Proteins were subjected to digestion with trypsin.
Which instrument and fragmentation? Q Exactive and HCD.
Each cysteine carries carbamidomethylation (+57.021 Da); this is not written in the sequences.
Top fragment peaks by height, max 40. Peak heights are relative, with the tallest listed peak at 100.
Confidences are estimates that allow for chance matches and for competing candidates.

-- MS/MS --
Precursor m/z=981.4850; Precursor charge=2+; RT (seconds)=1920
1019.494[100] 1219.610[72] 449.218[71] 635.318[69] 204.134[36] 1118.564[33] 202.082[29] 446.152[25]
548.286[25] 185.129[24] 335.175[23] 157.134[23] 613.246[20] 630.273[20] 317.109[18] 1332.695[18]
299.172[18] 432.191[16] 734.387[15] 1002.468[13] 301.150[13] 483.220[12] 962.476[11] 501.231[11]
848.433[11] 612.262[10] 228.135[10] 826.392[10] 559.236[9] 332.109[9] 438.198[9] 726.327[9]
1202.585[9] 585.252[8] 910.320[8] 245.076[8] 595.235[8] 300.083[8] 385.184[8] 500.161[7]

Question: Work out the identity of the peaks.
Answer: y2 at 204.134, y3 at 335.175, y4 at 449.218, y5 at 548.286, y6 at 635.318, y7 at 734.387, y8 at 848.433, y9 at 962.476, y10 at 1019.494, y11 at 1118.564, y12 at 1219.610, y13 at 1332.695, b2 at 185.129, b3 at 299.172, b5 at 501.231, b6 at 630.273, y4-NH3 at 432.191, y10-NH3 at 1002.468, y12-NH3 at 1202.585, b5-H2O at 483.220, b6-H2O at 612.262, b6-NH3 at 613.246, b7-NH3 at 726.327, b8-H2O at 826.392, a2 at 157.134, NS internal at 202.082, LN internal at 228.135, DE internal at 245.076, NVS internal at 301.150, NSD internal at 317.109, SDE internal at 332.109, VGNN internal at 385.184, NSDE internal at 446.152

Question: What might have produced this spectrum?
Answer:
  ALNSDEITVGNNVSVNMGK | secure

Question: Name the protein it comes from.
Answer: RNA chaperone ProQ (proQ, B6ELC5), residues 158 to 176.

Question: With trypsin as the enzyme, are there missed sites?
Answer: It has none.